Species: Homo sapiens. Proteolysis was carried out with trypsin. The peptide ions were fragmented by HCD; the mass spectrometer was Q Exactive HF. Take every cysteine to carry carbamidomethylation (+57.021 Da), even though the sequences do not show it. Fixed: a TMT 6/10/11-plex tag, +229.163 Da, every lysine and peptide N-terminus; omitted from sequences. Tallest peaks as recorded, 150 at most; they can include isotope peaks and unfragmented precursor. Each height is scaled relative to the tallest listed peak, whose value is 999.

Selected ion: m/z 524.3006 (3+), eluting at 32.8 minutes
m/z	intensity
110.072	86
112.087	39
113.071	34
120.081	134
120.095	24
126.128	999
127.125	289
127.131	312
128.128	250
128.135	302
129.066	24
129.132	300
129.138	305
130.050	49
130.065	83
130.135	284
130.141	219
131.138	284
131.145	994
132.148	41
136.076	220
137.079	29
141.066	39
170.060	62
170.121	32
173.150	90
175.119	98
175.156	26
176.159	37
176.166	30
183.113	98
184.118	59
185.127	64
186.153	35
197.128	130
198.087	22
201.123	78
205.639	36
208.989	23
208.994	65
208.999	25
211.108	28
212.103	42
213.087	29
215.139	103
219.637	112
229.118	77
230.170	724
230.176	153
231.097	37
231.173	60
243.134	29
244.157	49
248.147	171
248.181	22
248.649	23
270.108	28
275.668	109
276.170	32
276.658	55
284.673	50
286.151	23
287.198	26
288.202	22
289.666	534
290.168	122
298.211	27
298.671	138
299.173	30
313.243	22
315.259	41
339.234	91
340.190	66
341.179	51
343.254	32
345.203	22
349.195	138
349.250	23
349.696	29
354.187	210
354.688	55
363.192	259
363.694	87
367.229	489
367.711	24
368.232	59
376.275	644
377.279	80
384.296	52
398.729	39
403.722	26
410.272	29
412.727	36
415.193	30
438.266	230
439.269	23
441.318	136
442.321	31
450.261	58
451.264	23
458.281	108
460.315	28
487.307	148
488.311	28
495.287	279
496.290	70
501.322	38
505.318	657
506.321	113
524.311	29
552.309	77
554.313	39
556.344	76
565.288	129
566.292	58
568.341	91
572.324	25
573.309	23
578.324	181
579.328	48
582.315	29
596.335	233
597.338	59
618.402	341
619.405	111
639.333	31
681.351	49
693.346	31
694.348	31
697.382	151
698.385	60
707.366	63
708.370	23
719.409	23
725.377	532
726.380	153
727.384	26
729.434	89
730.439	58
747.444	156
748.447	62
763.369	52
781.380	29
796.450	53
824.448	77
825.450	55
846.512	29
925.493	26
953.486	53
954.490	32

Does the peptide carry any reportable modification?
No modification to report.

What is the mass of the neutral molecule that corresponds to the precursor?
Multiplying (m/z − 1.00728) by 3 gives a neutral mass of 1569.880 Da.

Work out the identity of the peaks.
376.275 y1 +K | 505.318 y2 +E | 618.402 y3 +L | 747.444 y4 +E | 846.512 y5 +V | 367.229 b1 +H | 438.266 b2 +A | 219.637 b2++ | 495.287 b3 +G | 248.147 b3++ | 596.335 b4 +T | 298.671 b4++ | 725.377 b5 +E | 363.192 b5++ | 824.448 b6 +V | 412.727 b6++ | 953.486 b7 +E | 487.307 y2-H2O | 244.157 y2-H2O++ | 729.434 y4-H2O | 578.324 b4-H2O | 289.666 b4-H2O++ | 707.366 b5-H2O | 354.187 b5-H2O++ | 403.722 b6-H2O++ | 339.234 a1 | 410.272 a2 | 568.341 a4 | 697.382 a5 | 796.450 a6 | 925.493 a7 | 129.066 int(AG) | 201.123 int(EV-CO) | 211.108 int(EV-H2O) | 213.087 int(TE-H2O) | 215.139 int(EL-CO) | 229.118 int(EV) | 231.097 int(TE) | 243.134 int(EL) | 110.072 imm H | 230.170 tag ion | 126.128 tag reporter | 127.125 tag reporter | 127.131 tag reporter | 128.128 tag reporter | 128.135 tag reporter | 129.132 tag reporter | 129.138 tag reporter | 130.135 tag reporter | 130.141 tag reporter | 131.138 tag reporter | 131.145 tag reporter | 132.148 tag reporter iso1 | 231.173 tag ion iso1 | 248.649 b3++ iso1 | 290.168 b4-H2O++ iso1 | 299.173 b4++ iso1 | 354.688 b5-H2O++ iso1 | 363.694 b5++ iso1 | 368.232 b1 iso1 | 377.279 y1 iso1 | 439.269 b2 iso1 | 488.311 y2-H2O iso1 | 496.290 b3 iso1 | 506.321 y2 iso1 | 579.328 b4-H2O iso1 | 597.338 b4 iso1 | 619.405 y3 iso1 | 698.385 a5 iso1 | 708.370 b5-H2O iso1 | 726.380 b5 iso1 | 727.384 b5 iso2 | 730.439 y4-H2O iso1 | 748.447 y4 iso1 | 825.450 b6 iso1 | 954.490 b7 iso1

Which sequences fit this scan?
HAGTEVELEK
Confidence: 0.99
Alternatives: -

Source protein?
E3 ubiquitin-protein ligase RBBP6 (RBBP6, Q7Z6E9), residues 1750 to 1759.

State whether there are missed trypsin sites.
No missed sites.

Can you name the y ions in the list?
y1, y2, y3, y4 and y5.

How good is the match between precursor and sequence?
The error is +2.0 ppm, given a calculated m/z of 524.2995.